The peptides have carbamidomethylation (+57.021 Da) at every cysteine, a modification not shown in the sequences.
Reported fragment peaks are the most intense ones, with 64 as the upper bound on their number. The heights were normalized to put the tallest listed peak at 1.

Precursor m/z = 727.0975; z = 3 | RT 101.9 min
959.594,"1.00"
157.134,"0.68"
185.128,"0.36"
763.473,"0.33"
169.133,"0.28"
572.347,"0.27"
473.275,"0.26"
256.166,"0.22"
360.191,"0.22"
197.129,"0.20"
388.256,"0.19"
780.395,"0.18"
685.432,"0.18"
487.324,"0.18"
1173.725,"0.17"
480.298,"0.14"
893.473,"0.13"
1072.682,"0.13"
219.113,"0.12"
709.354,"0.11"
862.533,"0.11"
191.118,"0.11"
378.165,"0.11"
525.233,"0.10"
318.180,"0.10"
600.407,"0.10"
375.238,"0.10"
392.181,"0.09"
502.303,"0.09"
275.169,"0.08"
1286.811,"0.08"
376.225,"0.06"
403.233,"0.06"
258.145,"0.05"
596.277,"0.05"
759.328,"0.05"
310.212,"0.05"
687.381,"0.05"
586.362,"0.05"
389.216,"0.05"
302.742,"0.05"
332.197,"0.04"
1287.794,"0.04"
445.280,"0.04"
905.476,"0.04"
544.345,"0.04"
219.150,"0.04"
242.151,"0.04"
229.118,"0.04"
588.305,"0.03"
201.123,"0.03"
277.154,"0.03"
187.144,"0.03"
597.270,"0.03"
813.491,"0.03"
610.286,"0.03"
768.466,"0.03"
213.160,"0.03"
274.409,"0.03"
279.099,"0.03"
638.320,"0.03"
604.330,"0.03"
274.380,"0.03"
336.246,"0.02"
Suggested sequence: AIAFVYDIITLPVYLVLQK, near certain
Mods: none
Chemical formula: C108H171N21O26
Calculated monoisotopic mass: 2178.2704 Da
Share of listed intensity explained: 88%
Bond coverage: 15 of 18
Observed mass: 2178.271 Da
Order not fixed by the main ion series: A1-I2, Y6-D7, Q18-K19
Marked peaks: y2 (275.17) | y3 (388.26) | y4 (487.32) | y5 (600.41) | y6 (763.47) | y7 (862.53) | y8 (959.59) | y8^2 (480.30) | y9 (1072.68) | y10 (1173.73) | y11 (1286.81) | b2 (185.13) | b3 (256.17) | b4 (403.23) | b5 (502.30) | b7 (780.40) | b8 (893.47) | y2-NH3 (258.15) | a2 (157.13) | a4 (375.24) | int PV-CO (169.13) | int AF-CO (191.12) | int PV (197.13) | int DI-CO (201.12) | int LV (213.16) | int AF (219.11) | int DI (229.12) | int LQ (242.15) | int YL (277.15) | int YD (279.10) | int LPV (310.21) | int AFV (318.18) | int IAF (332.20) | int PVY (360.19) | int VYL (376.23) | int VYD (378.17) | int YDI (392.18) | int LPVY (473.28) | int FVYD (525.23) | int PVYLV (572.35) | int PVYLVL (685.43)

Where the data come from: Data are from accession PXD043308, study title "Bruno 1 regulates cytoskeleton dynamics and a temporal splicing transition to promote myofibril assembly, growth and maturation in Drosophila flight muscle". Sampled organism(s): Drosophila melanogaster. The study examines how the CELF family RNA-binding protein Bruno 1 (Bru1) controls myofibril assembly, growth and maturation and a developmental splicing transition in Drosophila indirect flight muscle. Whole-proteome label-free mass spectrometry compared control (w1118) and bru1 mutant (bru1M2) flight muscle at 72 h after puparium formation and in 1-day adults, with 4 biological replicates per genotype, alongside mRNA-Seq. The sample: material: flight muscle. Proteins were proteolysed with trypsin. Acquisition details: instrument Q Exactive HF, fragmentation HCD.